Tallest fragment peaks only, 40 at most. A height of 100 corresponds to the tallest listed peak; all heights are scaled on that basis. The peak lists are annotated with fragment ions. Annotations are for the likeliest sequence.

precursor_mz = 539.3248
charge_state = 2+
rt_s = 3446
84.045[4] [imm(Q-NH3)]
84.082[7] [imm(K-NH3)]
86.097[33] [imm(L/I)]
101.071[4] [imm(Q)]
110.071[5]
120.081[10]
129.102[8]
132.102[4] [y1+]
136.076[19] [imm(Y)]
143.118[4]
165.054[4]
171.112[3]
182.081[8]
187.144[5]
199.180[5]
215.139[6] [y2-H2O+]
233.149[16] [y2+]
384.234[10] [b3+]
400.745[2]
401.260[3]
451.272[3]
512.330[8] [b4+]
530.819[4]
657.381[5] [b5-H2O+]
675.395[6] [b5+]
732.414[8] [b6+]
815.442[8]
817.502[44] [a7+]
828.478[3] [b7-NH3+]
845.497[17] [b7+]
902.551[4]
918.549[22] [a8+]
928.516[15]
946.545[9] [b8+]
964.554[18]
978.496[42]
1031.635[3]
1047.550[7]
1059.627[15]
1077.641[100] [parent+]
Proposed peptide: RVQKYGLTL [secure]
Monoisotopic mass: 1076.6342 Da; Mass error: +0.8 ppm; Bond coverage: 6 of 8; Protein's organism: Homo sapiens; Neutral mass: 1076.635 Da; Order not fixed by the main ion series: R1-Q3

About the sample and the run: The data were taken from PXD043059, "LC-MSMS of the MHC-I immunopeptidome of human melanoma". This one is from Homo sapiens. Recorded for this sample: extract: MHC class I immunoprecipitated peptides. Data were acquired on peptides that had not been treated with a protease. MS used: orbitrap.